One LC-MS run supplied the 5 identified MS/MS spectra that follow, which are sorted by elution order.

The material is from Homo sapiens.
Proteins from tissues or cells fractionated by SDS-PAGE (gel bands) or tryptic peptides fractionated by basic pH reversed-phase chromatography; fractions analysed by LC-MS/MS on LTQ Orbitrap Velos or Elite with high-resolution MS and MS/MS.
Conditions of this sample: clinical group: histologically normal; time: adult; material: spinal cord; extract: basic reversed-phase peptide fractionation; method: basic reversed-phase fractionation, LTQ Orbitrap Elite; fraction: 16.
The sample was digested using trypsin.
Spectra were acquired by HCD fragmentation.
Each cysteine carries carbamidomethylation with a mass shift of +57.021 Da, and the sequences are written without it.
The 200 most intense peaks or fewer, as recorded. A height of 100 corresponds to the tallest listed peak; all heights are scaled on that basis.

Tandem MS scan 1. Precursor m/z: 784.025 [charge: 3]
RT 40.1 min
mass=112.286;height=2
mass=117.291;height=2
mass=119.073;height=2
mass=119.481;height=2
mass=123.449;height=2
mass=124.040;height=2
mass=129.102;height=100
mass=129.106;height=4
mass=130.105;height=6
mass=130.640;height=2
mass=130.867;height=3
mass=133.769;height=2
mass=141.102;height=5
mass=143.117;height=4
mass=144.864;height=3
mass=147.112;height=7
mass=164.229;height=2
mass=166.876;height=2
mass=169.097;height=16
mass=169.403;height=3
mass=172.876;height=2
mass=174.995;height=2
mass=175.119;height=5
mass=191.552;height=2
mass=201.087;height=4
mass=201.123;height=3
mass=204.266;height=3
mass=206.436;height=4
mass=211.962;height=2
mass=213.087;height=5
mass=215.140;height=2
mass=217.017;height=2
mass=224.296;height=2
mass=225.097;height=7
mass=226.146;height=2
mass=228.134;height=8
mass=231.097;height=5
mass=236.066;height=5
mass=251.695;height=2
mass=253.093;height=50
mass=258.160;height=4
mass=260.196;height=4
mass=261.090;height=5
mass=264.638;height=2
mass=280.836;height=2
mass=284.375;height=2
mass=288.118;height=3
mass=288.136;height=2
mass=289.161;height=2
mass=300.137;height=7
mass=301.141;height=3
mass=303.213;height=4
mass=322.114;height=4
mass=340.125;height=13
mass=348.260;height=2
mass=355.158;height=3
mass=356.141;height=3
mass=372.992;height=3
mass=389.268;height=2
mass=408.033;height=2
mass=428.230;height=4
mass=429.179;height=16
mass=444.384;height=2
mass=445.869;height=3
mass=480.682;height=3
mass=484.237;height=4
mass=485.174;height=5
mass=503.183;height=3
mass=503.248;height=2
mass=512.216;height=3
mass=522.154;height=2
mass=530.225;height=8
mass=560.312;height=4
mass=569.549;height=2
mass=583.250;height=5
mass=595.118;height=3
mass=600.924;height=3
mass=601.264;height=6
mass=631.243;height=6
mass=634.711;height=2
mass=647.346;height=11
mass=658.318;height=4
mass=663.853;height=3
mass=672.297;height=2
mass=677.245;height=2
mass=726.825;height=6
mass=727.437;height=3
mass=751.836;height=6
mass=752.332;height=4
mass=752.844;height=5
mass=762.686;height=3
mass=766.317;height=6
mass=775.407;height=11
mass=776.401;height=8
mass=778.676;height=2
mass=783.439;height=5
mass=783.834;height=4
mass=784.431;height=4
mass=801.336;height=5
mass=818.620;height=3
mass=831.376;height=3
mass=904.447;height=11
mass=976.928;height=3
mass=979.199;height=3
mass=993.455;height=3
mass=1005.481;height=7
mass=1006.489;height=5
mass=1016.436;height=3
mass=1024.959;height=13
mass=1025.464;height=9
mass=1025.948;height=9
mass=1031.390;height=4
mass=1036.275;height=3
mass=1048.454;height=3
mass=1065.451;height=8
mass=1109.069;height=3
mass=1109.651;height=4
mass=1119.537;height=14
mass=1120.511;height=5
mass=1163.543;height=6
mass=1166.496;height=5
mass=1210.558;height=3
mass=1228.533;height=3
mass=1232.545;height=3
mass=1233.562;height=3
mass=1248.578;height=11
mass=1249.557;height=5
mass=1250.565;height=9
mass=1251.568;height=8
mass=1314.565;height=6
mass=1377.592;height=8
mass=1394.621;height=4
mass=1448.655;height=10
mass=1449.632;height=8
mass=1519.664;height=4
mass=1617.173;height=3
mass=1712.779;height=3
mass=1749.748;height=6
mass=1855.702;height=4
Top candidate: [Acetyl]-MKPAMETAAEENTEQSQERK [99%]
From protein: Neuronal membrane glycoprotein M6-b (GPM6B, Q13491)
Fragment annotation: 147.112 is y1 | 303.213 is y2 | 560.312 is y4 | 647.346 is y5 | 775.407 is y6 | 904.447 is y7 | 503.248 is y8++ | 1119.537 is y9 | 1248.578 is y10 | 1448.655 is y12 | 1024.959 is y18++ | 831.376 is b7 | 129.102 is y1-H2O | 751.836 is y13-NH3++ | 130.105 is y1-H2O isotope | 752.332 is y13-NH3++ isotope | 1025.464 is y18++ isotope

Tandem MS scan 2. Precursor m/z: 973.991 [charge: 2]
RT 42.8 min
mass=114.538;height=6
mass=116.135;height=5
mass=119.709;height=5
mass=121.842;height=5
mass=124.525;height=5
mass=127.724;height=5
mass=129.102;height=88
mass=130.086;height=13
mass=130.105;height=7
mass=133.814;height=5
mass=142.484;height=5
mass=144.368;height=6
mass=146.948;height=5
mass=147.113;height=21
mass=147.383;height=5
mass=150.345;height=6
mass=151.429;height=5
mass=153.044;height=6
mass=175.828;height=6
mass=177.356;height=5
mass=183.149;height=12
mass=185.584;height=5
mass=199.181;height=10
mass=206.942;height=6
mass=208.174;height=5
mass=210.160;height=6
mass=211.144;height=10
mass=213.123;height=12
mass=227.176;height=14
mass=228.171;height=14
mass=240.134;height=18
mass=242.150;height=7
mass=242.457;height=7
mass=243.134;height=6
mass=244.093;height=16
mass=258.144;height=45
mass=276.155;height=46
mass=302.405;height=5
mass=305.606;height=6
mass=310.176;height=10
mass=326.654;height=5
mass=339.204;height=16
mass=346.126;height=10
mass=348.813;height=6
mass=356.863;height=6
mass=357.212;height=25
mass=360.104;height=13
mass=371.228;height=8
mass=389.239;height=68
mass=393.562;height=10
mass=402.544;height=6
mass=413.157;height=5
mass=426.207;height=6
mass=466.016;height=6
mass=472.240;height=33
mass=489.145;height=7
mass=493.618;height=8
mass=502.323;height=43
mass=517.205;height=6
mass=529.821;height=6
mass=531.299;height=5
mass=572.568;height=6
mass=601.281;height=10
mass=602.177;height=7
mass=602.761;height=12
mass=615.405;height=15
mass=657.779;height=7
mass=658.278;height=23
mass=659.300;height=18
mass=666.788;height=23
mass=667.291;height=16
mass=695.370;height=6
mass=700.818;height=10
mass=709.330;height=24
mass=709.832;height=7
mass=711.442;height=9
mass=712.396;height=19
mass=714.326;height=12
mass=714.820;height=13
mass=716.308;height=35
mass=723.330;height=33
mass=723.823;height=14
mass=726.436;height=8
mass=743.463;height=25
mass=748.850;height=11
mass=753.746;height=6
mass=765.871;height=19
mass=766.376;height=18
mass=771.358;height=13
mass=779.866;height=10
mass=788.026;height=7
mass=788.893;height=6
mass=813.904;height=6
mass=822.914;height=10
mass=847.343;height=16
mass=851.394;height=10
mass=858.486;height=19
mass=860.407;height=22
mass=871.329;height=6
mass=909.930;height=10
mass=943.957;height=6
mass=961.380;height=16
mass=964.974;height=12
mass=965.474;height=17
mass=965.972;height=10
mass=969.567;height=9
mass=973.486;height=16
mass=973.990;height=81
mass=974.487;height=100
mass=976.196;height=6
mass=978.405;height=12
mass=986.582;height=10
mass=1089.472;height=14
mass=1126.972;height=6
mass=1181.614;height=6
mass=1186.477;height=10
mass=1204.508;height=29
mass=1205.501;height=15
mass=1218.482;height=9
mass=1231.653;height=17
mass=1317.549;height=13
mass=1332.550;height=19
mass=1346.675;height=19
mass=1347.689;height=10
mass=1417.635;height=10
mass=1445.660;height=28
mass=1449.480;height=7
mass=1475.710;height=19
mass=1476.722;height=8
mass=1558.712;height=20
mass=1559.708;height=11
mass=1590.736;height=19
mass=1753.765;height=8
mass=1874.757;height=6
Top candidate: KVEN[Deamidated]EDMNKDQILLEK [99%]
From protein: Septin-2 (SEPTIN2, Q15019)
Fragment annotation: 147.113 is y1 | 276.155 is y2 | 389.239 is y3 | 502.323 is y4 | 615.405 is y5 | 743.463 is y6 | 858.486 is y7 | 986.582 is y8 | 1231.653 is y10 | 1346.675 is y11 | 1475.710 is y12 | 1590.736 is y13 | 860.407 is y14++ | 909.930 is y15++ | 228.171 is b2 | 357.212 is b3 | 472.240 is b4 | 601.281 is b5 | 716.308 is b6 | 847.343 is b7 | 961.380 is b8 | 1089.472 is b9 | 1204.508 is b10 | 602.761 is b10++ | 1332.550 is b11 | 666.788 is b11++ | 1445.660 is b12 | 723.330 is b12++ | 1558.712 is b13 | 779.866 is b13++ | 129.102 is y1-H2O | 130.086 is y1-NH3 | 258.144 is y2-H2O | 371.228 is y3-H2O | 726.436 is y6-NH3 | 969.567 is y8-NH3 | 851.394 is y14-H2O++ | 210.160 is b2-H2O | 211.144 is b2-NH3 | 339.204 is b3-H2O | 657.779 is b11-H2O++ | 658.278 is b11-NH3++ | 714.326 is b12-H2O++ | 714.820 is b12-NH3++ | 771.358 is b13-NH3++ | 964.974 is parent-H2O++ | 965.474 is parent-NH3++ | 973.990 is parent++ | 199.181 is internal-IL-CO | 227.176 is internal-IL | 242.150 is internal-QI | 243.134 is internal-LE | 244.093 is internal-DQ | 360.104 is internal-N[Deamidated]ED | 489.145 is internal-EN[Deamidated]ED | 130.105 is y1-H2O isotope | 667.291 is b11++ isotope | 965.972 is parent-NH3++ isotope | 974.487 is parent++ isotope | 1205.501 is b10 isotope | 1347.689 is y11 isotope | 1476.722 is y12 isotope | 1559.708 is b13 isotope

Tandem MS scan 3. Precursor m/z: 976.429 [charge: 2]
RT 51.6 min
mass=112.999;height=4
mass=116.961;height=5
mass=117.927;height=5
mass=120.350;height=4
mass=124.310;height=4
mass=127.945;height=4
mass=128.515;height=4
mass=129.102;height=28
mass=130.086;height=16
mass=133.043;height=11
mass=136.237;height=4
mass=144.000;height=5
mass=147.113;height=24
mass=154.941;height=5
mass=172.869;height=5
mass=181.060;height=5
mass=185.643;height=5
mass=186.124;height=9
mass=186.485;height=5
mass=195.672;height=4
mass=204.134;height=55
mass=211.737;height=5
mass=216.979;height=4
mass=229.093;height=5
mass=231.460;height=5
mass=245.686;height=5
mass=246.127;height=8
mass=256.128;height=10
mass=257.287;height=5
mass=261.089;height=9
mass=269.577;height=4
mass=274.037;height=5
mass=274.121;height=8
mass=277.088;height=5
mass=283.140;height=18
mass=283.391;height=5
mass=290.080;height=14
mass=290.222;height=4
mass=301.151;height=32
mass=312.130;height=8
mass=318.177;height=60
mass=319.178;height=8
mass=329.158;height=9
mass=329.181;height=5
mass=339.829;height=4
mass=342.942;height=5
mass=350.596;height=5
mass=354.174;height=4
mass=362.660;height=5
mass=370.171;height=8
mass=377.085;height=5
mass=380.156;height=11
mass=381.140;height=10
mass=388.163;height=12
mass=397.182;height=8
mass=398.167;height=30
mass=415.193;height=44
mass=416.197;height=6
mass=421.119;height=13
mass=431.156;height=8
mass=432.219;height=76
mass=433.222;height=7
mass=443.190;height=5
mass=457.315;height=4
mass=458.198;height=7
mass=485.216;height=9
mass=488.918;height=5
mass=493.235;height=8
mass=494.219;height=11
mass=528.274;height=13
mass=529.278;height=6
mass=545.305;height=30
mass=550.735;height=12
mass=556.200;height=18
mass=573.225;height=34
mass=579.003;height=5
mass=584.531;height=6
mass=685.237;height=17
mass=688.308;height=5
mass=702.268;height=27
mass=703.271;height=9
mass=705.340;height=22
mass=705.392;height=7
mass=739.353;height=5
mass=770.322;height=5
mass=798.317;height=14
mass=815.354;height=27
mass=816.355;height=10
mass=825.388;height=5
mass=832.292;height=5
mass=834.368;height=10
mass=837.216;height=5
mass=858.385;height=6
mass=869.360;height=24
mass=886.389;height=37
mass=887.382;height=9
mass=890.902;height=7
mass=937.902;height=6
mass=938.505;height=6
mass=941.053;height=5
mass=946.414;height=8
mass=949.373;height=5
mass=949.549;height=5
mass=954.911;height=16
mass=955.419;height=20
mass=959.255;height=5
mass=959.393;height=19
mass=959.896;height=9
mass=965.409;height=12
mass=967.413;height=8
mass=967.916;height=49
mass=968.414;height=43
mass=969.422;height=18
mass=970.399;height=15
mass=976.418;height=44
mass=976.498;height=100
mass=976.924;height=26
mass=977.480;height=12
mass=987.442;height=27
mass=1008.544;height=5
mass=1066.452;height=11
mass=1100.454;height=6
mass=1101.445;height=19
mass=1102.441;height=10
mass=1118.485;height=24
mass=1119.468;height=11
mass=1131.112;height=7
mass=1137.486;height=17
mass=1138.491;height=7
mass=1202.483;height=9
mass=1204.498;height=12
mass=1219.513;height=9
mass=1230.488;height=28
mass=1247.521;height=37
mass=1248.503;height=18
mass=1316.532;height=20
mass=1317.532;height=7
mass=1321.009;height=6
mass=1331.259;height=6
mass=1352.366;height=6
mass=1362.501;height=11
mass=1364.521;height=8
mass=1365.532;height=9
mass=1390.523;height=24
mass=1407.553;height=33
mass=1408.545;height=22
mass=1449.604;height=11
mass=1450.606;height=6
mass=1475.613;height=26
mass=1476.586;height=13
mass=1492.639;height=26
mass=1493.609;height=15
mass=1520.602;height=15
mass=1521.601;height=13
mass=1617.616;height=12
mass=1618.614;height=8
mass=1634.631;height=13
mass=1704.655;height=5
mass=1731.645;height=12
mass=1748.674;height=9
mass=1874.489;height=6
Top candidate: [Carbamyl]-EREDEIATMECINNGK [99%]
From protein: 4-trimethylaminobutyraldehyde dehydrogenase (ALDH9A1, P49189)
Fragment annotation: 147.113 is y1 | 204.134 is y2 | 318.177 is y3 | 432.219 is y4 | 545.305 is y5 | 705.340 is y6 | 834.368 is y7 | 965.409 is y8 | 1066.452 is y9 | 329.158 is b2 | 458.198 is b3 | 573.225 is b4 | 702.268 is b5 | 815.354 is b6 | 886.389 is b7 | 987.442 is b8 | 494.219 is b8++ | 1118.485 is b9 | 1247.521 is b10 | 1407.553 is b11 | 129.102 is y1-H2O | 130.086 is y1-NH3 | 186.124 is y2-H2O | 301.151 is y3-NH3 | 415.193 is y4-NH3 | 528.274 is y5-NH3 | 688.308 is y6-NH3 | 312.130 is b2-NH3 | 556.200 is b4-NH3 | 685.237 is b5-NH3 | 798.317 is b6-NH3 | 869.360 is b7-NH3 | 970.399 is b8-NH3 | 485.216 is b8-H2O++ | 1100.454 is b9-H2O | 1101.445 is b9-NH3 | 550.735 is b9-H2O++ | 1230.488 is b10-NH3 | 1390.523 is b11-NH3 | 967.413 is parent-H2O++ | 967.916 is parent-NH3++ | 229.093 is internal-NN | 246.127 is internal-CI-CO | 261.089 is internal-ME | 274.121 is internal-CI | 290.080 is internal-EC | 388.163 is internal-CIN | 421.119 is internal-MEC | 133.043 is C(cam) immonium | 319.178 is y3 isotope | 416.197 is y4-NH3 isotope | 433.222 is y4 isotope | 529.278 is y5-NH3 isotope | 703.271 is b5 isotope | 816.355 is b6 isotope | 968.414 is parent-NH3++ isotope | 1102.441 is b9-NH3 isotope | 1408.545 is b11 isotope

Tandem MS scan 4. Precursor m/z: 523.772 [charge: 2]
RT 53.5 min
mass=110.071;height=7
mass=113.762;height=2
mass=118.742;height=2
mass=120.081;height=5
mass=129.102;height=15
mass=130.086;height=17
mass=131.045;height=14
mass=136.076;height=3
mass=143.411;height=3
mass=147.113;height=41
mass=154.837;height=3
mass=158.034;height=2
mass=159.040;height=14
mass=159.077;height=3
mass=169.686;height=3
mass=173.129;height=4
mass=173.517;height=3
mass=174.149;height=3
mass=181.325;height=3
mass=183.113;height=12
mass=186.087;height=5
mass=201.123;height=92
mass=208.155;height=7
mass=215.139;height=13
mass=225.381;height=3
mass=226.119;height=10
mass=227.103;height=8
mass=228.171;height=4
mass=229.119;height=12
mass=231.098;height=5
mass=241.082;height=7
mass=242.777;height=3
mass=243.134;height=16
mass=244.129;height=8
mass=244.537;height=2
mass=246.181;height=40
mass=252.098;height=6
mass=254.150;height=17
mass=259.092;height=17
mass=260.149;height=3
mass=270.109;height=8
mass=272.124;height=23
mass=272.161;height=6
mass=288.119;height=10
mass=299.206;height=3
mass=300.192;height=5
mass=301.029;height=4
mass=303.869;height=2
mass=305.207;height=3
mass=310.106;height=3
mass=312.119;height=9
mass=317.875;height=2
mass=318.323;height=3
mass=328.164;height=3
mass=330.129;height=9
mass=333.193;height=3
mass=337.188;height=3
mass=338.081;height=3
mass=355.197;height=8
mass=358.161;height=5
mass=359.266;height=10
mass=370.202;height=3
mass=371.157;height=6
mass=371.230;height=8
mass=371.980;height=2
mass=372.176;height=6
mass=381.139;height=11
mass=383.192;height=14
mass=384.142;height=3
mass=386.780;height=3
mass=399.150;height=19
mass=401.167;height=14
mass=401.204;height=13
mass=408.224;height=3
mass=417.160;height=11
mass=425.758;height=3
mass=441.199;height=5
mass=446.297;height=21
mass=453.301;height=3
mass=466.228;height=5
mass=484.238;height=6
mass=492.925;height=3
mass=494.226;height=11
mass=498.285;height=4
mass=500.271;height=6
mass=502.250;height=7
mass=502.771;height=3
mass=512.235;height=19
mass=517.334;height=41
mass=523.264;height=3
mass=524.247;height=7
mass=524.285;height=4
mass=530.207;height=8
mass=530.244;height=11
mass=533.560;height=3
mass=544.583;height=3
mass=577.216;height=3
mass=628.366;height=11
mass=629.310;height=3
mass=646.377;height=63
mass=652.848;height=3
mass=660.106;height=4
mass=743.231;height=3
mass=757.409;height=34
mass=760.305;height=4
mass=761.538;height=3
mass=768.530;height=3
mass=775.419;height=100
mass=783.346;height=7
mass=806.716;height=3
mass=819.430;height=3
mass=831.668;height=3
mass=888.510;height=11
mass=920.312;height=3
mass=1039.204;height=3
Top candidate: [Carbamyl]-DIEEASLVK [99%]
From protein: Neurofilament medium polypeptide (NEFM, P07197)
Fragment annotation: 147.113 is y1 | 246.181 is y2 | 359.266 is y3 | 446.297 is y4 | 517.334 is y5 | 646.377 is y6 | 775.419 is y7 | 888.510 is y8 | 159.040 is b1 | 272.124 is b2 | 401.167 is b3 | 530.207 is b4 | 129.102 is y1-H2O | 130.086 is y1-NH3 | 228.171 is y2-H2O | 215.139 is y4-NH3++ | 628.366 is y6-H2O | 757.409 is y7-H2O | 783.346 is b7-H2O | 131.045 is a1 | 244.129 is a2 | 159.077 is internal-AS | 173.129 is internal-SL-CO | 183.113 is internal-SL-H2O | 201.123 is internal-SL | 231.098 is internal-EE-CO | 241.082 is internal-EE-H2O | 243.134 is internal-IE | 254.150 is internal-ASL-H2O | 259.092 is internal-EE | 270.109 is internal-EAS-H2O | 272.161 is internal-ASL | 288.119 is internal-EAS | 300.192 is internal-SLV | 312.119 is internal-EEA-H2O | 330.129 is internal-EEA | 371.230 is internal-ASLV | 372.176 is internal-IEE | 401.204 is internal-EASL | 417.160 is internal-EEAS

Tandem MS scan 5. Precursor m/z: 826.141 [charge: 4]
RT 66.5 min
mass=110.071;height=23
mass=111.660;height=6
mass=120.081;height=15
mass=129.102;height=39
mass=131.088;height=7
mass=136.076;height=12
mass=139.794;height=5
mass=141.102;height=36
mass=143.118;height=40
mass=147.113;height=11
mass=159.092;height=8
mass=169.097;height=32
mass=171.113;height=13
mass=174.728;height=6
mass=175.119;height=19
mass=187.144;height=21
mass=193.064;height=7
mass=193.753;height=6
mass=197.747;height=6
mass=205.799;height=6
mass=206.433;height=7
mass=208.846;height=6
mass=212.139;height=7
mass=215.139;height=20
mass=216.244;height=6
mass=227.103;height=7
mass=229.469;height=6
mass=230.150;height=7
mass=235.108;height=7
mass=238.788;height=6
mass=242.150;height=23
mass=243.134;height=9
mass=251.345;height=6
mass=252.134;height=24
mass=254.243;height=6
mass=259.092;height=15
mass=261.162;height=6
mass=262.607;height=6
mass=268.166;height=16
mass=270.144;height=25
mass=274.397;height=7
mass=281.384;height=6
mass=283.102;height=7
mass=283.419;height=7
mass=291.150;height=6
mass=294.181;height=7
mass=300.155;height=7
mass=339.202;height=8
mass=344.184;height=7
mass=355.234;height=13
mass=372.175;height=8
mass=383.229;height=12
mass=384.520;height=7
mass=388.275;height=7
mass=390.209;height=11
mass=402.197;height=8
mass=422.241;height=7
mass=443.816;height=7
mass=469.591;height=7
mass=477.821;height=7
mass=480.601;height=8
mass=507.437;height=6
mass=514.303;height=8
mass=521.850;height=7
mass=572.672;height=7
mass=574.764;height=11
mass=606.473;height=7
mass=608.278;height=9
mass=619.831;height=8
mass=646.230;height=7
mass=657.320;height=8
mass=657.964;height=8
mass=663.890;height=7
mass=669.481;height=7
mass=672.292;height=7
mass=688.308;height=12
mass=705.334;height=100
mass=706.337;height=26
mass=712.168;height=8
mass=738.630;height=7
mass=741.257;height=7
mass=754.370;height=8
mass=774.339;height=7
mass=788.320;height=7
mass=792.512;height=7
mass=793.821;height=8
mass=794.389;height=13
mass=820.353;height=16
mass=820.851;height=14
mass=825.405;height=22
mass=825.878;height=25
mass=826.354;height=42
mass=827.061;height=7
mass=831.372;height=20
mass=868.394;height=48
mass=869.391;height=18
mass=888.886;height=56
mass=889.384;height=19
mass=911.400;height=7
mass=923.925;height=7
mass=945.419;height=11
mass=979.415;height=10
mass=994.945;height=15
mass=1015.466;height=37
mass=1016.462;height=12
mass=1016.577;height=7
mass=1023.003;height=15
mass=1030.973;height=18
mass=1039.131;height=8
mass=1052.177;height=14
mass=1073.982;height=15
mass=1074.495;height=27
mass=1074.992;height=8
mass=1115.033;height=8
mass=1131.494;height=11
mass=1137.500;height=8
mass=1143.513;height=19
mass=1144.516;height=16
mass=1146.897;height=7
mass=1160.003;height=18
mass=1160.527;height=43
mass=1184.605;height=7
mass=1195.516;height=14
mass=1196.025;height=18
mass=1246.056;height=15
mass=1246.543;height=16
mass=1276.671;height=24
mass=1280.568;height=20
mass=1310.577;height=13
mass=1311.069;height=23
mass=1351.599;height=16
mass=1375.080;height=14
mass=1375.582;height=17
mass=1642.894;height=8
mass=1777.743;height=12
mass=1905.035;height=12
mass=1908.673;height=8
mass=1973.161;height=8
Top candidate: GLPATLEETAGDSGLIHCQAHQFYPSMSQR [99%]
From protein: Plexin-B3 (PLXNB3, Q9ULL4)
Fragment annotation: 175.119 is y1 | 390.209 is y3 | 608.278 is y5 | 705.334 is y6 | 868.394 is y7 | 1015.466 is y8 | 1143.513 is y9 | 1280.568 is y10 | 1351.599 is y11 | 820.353 is y13++ | 888.886 is y14++ | 945.419 is y15++ | 1073.982 is y18++ | 1131.494 is y19++ | 1160.003 is y20++ | 1195.516 is y21++ | 1246.056 is y22++ | 1310.577 is y23++ | 1375.080 is y24++ | 171.113 is b2 | 268.166 is b3 | 339.202 is b4 | 688.308 is y6-NH3 | 422.241 is b5-H2O | 143.118 is a2 | 252.134 is internal-PAT-H2O | 270.144 is internal-PAT | 372.175 is internal-LEE | 383.229 is internal-LPAT | 110.071 is H immonium | 120.081 is F immonium | 136.076 is Y immonium | 706.337 is y6 isotope | 820.851 is y13++ isotope | 869.391 is y7 isotope | 889.384 is y14++ isotope | 1016.462 is y8 isotope | 1144.516 is y9 isotope | 1196.025 is y21++ isotope | 1311.069 is y23++ isotope | 1375.582 is y24++ isotope